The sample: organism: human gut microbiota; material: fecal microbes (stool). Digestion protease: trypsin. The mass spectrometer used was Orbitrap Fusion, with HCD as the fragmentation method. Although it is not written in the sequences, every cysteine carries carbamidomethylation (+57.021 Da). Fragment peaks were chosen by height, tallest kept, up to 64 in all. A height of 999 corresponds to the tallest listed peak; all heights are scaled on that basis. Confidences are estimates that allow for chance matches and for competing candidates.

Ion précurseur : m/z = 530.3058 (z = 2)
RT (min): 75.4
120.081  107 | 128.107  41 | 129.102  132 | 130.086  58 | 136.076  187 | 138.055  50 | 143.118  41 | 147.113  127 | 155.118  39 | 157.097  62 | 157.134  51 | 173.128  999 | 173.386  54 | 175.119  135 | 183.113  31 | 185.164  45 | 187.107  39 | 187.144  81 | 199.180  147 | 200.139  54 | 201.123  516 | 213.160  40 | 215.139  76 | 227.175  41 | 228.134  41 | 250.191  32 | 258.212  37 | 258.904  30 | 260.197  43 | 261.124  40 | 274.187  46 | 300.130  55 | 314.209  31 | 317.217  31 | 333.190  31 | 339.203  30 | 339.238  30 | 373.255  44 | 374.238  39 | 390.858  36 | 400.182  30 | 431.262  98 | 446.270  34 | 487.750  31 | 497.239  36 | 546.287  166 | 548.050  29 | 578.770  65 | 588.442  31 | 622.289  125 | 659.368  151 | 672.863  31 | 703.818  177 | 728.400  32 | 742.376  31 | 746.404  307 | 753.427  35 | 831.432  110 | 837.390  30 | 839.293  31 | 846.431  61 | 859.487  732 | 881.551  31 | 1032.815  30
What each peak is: y1 at 147.113, y2 at 260.197, y3 at 317.217, y4 at 374.238, y5 at 431.262, y6 at 546.287, y7 at 659.368, y8 at 746.404, y9 at 859.487, b2 at 201.123, b3 at 314.209, y1-H2O at 129.102, y1-NH3 at 130.086, y8-H2O at 728.400, b2-H2O at 183.113, a2 at 173.128, internal-VL-CO at 185.164, internal-VL at 213.160, internal-GGI at 228.134
Ranked matches:
1. TVLSIDGGGIK - 0.99
PTMs: none; Molecular formula: C46H82N12O16; Calculated monoisotopic mass: 1058.5972 Da; Explained intensity: 59%; Cleavages seen: 9 of 10; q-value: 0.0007